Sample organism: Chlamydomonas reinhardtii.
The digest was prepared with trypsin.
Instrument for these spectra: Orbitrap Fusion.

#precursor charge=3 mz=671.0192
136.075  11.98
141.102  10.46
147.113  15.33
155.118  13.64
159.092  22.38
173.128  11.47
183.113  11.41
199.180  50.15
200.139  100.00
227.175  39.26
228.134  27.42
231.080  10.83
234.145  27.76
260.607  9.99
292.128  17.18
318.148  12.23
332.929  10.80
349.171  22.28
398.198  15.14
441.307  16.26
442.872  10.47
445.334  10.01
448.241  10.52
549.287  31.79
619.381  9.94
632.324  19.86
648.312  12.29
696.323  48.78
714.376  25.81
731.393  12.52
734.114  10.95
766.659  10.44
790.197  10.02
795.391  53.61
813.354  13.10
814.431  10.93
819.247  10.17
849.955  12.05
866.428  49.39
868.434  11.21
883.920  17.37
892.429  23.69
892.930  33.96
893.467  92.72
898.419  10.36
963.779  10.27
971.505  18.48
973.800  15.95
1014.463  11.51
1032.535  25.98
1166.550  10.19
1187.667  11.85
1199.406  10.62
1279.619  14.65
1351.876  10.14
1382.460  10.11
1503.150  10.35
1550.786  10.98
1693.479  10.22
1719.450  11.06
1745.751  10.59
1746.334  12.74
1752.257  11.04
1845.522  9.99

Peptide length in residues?
18 residues in total.

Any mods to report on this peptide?
Yes, it is modified: oxidation on M13.

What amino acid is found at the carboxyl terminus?
Lysine (K).

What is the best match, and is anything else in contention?
LLLTYQGQDLAVM[+15.9949]TVDSK
Match confidence: very strong

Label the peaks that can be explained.
795.391  y7
199.180  a2
866.428  y8
696.323  y6
227.175  b2
549.287  y5
234.145  y2
1032.535  b9
349.171  y3
632.324  y6-CH4SO
441.307  b4
147.113  y1
398.198  y7 2+
1279.619  y12
731.393  y7-CH4SO
318.148  internal-AVM[+15.9949]
136.075  immonium Y
448.241  y4

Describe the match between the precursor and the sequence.
Theoretical m/z = 671.0187, thus error = +0.7 ppm.

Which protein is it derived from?
sulfate adenylyltransferase (CHLRE_03g203850v5, A0A2K3DZ59), residues 172 to 189 (not unique: other genes encoding it, 1).